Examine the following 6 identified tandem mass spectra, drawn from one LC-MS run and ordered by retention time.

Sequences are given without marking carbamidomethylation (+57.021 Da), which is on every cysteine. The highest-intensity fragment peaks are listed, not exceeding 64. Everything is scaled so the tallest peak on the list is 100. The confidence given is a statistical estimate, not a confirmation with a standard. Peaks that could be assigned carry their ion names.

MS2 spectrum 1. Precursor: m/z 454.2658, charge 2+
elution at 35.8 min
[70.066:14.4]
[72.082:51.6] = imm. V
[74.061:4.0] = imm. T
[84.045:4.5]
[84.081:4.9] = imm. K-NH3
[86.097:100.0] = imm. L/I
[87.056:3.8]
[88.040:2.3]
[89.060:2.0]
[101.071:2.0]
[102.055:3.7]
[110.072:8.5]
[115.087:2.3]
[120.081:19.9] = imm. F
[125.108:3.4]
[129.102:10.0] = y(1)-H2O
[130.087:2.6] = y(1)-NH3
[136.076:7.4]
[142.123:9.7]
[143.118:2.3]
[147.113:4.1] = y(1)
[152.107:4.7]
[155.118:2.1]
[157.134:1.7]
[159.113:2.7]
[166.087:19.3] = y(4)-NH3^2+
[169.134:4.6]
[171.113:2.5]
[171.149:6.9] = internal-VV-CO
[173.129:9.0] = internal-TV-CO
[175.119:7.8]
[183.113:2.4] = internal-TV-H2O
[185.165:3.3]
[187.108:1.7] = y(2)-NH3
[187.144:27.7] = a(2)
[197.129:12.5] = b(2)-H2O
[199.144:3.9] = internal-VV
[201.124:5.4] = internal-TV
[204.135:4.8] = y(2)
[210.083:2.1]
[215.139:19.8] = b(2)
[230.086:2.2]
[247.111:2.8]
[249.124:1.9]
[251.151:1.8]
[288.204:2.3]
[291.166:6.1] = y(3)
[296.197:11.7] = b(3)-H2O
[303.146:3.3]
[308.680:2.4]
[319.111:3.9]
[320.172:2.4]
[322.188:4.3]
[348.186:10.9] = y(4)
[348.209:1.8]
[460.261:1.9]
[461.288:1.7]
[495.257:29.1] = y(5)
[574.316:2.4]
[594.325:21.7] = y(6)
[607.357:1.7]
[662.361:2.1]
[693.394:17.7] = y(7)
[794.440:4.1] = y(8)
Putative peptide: LTVVFGSGK [99%]
Modified residues: none
Intensity explained: 75%

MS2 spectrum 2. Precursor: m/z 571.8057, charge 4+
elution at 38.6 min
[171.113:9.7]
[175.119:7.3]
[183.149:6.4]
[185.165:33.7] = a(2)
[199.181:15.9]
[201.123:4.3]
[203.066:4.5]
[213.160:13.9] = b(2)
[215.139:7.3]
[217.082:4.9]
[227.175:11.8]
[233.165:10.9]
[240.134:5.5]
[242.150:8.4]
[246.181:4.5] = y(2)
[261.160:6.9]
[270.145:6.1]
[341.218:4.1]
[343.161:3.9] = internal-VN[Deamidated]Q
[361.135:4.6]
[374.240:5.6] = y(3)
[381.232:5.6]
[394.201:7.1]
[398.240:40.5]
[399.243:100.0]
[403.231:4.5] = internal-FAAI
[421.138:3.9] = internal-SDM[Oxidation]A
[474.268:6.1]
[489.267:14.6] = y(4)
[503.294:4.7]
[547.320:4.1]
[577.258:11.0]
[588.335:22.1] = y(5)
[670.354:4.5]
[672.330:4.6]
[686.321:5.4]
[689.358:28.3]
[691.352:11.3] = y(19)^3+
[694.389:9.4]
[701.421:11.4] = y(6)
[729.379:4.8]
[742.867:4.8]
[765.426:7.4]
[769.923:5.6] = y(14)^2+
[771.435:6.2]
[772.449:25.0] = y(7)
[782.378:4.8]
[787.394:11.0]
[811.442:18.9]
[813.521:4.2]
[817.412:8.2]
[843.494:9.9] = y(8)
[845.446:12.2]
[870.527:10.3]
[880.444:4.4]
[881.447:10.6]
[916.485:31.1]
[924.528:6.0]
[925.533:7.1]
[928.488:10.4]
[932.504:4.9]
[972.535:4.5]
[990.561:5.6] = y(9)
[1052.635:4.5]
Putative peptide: VLSDM[Oxidation]AIHDKPAFAAIVN[Deamidated]QVK [98%]
Modified residues: oxidation on M5 and deamidation on N18
Intensity explained: 25%

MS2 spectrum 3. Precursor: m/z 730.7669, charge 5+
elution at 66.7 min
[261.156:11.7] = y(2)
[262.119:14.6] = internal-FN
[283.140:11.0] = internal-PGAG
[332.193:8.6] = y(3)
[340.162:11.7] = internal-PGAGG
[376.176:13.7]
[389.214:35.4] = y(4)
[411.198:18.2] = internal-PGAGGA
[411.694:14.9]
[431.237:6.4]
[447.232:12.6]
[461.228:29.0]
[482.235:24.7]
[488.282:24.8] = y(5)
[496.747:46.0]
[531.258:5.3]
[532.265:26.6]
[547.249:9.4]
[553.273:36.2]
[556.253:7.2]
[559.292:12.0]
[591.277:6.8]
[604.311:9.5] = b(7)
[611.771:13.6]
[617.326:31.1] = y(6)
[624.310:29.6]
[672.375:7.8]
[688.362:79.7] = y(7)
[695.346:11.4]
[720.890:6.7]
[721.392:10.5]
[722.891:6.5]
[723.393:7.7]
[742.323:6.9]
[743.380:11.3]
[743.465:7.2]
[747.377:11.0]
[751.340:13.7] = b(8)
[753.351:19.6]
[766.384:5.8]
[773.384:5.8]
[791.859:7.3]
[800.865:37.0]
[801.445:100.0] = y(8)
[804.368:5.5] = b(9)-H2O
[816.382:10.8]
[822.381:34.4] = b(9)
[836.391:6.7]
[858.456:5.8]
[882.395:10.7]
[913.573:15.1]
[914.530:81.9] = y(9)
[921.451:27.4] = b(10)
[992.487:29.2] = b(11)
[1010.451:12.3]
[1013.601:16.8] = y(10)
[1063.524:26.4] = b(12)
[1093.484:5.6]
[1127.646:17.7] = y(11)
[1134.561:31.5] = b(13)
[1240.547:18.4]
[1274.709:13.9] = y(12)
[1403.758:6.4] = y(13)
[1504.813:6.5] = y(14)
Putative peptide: FGVSAAAM[Oxidation]AVAAAPGAGGAAAAEEQTEFNVILAEVGANK selected as M+2 [99%]
Modified residues: oxidation on M8
Intensity explained: 55%

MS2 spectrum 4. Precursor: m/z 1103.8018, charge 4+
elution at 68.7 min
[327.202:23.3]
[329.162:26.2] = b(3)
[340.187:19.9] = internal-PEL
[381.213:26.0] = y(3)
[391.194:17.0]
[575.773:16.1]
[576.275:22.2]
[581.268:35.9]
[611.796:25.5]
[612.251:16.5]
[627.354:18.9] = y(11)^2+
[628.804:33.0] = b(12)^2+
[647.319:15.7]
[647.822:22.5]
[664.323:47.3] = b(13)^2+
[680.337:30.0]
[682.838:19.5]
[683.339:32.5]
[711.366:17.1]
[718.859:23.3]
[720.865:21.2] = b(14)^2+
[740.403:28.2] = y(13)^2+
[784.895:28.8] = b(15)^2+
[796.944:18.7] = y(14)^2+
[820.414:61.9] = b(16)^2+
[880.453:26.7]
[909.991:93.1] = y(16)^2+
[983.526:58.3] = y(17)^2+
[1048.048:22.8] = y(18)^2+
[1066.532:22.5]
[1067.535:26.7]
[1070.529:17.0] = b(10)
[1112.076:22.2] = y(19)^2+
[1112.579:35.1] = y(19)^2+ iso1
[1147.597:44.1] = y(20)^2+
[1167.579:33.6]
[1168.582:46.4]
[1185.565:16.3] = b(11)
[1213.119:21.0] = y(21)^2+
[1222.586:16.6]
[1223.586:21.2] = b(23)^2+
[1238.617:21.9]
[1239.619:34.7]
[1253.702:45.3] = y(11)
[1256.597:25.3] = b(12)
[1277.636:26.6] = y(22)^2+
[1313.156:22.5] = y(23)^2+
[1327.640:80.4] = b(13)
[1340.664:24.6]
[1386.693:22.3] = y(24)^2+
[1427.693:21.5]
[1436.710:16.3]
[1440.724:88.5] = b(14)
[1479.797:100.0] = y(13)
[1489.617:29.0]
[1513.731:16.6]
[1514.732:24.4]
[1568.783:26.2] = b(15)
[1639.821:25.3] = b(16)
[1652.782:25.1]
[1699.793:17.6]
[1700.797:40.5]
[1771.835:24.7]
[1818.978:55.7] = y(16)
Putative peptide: AWALAQSGREDAAIQAFAEMAQEFPELPEPHNNLALLYAK selected as M+1 [99%]
Modified residues: none
Intensity explained: 60%

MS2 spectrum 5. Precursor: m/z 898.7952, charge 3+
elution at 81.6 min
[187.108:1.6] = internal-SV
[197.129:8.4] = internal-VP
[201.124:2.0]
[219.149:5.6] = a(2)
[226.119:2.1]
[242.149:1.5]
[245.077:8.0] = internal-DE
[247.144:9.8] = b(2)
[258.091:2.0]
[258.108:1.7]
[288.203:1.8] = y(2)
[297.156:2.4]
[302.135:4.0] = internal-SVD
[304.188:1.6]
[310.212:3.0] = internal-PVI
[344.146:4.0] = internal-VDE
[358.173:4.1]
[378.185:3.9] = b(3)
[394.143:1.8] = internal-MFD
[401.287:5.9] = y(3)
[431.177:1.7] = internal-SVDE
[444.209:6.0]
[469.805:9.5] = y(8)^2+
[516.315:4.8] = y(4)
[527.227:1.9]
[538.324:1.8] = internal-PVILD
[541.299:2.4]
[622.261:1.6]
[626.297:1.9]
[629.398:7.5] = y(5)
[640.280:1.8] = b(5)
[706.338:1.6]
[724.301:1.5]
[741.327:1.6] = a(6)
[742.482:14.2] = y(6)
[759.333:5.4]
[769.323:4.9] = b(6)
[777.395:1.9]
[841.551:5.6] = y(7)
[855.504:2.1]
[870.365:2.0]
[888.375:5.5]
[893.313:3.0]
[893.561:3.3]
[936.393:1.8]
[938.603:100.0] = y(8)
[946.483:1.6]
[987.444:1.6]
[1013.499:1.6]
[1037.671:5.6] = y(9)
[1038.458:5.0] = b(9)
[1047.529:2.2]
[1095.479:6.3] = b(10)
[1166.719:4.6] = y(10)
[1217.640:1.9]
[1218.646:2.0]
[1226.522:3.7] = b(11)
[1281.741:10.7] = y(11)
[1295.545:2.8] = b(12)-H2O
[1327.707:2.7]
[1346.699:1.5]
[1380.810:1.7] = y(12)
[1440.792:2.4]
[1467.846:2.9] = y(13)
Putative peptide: VFMFDEPTAGMSVDEVPVILDLIR selected as M+1 [99%]
Modified residues: none
Intensity explained: 77%

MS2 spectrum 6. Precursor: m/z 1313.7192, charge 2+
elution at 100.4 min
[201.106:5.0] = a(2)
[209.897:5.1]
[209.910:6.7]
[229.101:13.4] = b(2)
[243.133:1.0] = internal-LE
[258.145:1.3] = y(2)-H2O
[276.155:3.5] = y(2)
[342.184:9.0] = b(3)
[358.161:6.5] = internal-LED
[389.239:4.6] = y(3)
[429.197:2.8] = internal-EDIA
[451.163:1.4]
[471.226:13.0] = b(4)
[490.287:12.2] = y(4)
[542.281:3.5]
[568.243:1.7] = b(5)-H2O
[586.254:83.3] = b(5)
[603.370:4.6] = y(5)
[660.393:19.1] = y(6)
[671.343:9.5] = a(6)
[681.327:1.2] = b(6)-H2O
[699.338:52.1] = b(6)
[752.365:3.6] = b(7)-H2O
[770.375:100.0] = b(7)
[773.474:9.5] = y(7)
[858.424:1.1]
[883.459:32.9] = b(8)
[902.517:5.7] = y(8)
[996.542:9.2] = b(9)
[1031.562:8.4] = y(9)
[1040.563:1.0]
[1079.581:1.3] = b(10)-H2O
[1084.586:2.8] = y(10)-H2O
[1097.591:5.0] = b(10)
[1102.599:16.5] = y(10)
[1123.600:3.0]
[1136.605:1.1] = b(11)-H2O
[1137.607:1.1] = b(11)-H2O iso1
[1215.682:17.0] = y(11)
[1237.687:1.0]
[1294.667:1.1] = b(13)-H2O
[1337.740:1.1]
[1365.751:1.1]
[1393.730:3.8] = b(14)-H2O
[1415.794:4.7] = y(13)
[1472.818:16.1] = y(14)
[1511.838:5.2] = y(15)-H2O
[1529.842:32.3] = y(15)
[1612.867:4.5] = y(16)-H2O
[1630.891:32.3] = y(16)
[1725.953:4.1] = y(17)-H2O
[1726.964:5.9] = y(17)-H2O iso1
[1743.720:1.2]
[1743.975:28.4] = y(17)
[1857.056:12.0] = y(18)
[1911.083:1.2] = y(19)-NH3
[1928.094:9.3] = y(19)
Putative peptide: [Delta:H(2)C(2)]-AMLEDIAILTGGTVIAEEIGLTLEK [90%]
Modified residues: an acetaldehyde adduct on the N-terminus
Intensity explained: 96%

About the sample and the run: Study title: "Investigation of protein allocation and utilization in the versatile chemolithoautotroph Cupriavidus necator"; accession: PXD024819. Derived from Cupriavidus necator H16. Recorded for this sample: strain: H16 (DSM 428); genome: GCA_000009285.2; material: whole cells; setting: chemostat steady state; medium: minimal medium, ammonium limitation (fructose carbon source); dilution rate: 0.25 per hour. Protein cleavage by trypsin. Instrument and fragmentation method: Q Exactive HF, HCD.